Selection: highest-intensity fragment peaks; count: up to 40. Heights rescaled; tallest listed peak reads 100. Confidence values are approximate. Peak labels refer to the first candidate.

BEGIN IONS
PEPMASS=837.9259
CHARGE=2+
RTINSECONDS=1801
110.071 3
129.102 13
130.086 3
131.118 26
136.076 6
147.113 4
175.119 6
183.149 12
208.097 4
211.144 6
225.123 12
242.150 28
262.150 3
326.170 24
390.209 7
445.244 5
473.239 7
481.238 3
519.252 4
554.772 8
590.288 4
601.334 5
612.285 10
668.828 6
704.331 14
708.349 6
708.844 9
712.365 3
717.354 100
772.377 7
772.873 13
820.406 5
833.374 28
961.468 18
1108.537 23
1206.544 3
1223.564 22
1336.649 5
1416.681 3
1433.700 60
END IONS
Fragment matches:
mz,ion
175.119,y1
183.149,internal-PL-CO
211.144,internal-PL
225.123,b2-NH3
242.150,b2
262.150,y2
326.170,internal-PLD
390.209,y3
473.239,internal-PLDF
481.238,y8 2+
519.252,y4
554.772,y9 2+
590.288,y5
601.334,internal-PLDFK
612.285,y10 2+
668.828,y11 2+
704.331,y6
708.349,y12-H2O 2+
708.844,y12-NH3 2+
717.354,y12 2+
772.377,y13-H2O 2+
772.873,y13-NH3 2+
833.374,y7
961.468,y8
1108.537,y9
1206.544,y10-NH3
1223.564,y10
1336.649,y11
1416.681,y12-NH3
1433.700,y12
Leading candidate: LQPLDFKENAEQSR
Probability correct: 99%
Other possibilities: none
Theoretical neutral mass: 1673.8373 Da; Precursor mass error: -0.0 ppm; Bonds covered: 12 of 13; Protein's organism: Homo sapiens; Precursor neutral mass: 1673.837 Da; Residues whose order the peaks leave open: L1-Q2

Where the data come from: Organisms in this study: Homo sapiens and Mycobacterium tuberculosis H37Rv. Conditions of this sample: material: exhaled breath condensate; extract: total protein, trypsin digest. The proteins had been digested by trypsin. The data come from Q Exactive HF-X.